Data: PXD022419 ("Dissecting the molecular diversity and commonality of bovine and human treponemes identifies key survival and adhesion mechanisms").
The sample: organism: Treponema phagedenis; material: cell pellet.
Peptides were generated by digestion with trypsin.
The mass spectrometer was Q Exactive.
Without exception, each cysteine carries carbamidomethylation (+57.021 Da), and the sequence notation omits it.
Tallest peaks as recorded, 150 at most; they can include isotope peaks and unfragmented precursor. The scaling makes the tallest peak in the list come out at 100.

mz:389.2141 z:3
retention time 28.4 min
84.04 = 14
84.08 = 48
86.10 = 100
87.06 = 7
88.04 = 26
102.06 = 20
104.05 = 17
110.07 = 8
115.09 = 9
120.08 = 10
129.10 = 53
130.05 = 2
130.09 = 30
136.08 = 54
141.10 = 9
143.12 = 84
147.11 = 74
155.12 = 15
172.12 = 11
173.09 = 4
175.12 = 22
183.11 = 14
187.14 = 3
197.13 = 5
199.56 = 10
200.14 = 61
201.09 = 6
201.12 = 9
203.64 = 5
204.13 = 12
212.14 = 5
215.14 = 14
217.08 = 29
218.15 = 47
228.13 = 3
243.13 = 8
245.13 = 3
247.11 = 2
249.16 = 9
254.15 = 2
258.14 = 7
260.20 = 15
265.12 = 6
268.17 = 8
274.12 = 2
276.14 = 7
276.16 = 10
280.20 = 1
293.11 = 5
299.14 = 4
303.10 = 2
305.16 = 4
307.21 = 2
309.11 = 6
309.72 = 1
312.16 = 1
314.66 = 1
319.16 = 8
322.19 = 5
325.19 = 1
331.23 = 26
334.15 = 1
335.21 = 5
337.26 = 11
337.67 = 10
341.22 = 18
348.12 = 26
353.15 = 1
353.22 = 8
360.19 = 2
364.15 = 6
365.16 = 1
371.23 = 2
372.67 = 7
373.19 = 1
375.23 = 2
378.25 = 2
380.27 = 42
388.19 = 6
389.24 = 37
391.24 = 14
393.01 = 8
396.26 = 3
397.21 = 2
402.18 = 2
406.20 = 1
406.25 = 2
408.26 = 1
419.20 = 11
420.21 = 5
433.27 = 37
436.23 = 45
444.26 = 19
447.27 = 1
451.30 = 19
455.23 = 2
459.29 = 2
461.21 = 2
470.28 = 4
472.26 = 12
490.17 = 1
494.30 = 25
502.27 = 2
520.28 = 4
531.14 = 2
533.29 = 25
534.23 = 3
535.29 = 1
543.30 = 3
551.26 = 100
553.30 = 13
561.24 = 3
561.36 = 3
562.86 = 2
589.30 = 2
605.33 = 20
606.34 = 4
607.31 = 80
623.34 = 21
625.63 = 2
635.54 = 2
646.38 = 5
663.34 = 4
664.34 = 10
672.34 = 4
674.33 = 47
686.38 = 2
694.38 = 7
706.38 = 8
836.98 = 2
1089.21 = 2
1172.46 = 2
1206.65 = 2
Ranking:
1. M[Oxidation]KPVAEYLAK (confidence 0.99)
Chemical formula: C53H88N12O15S; Monoisotopic mass: 1164.6213 Da; Backbone bonds with an ion: 8 of 9; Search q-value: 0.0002; Protein: Phosphoglycerate kinase (pgk, A0A0B7GTT2); Neutral mass: 1164.620 Da; Order not shown by the fragments: M1-K2
Annotation:
147.11 y1
218.15 y2
331.23 y3
494.30 y4
623.34 y5
694.38 y6
276.14 b2
373.19 b3
472.26 b4
543.30 b5
672.34 b6
129.10 y1-H2O
130.09 y1-NH3
200.14 y2-H2O
201.12 y2-NH3
605.33 y5-H2O
212.14 b2-CH4SO
408.26 b4-CH4SO
455.23 b4-NH3
444.26 a4
268.17 PVA internal
364.15 AEY internal
388.19 EYL-H2O internal
396.26 KPVA internal
397.21 PVAE internal
406.20 EYL internal
84.04 imm. E-H2O
84.08 imm. K-NH3
86.10 imm. L/I
102.06 imm. E
104.05 imm. M
136.08 imm. Y
365.16 AEY internal iso1
606.34 y5-H2O iso1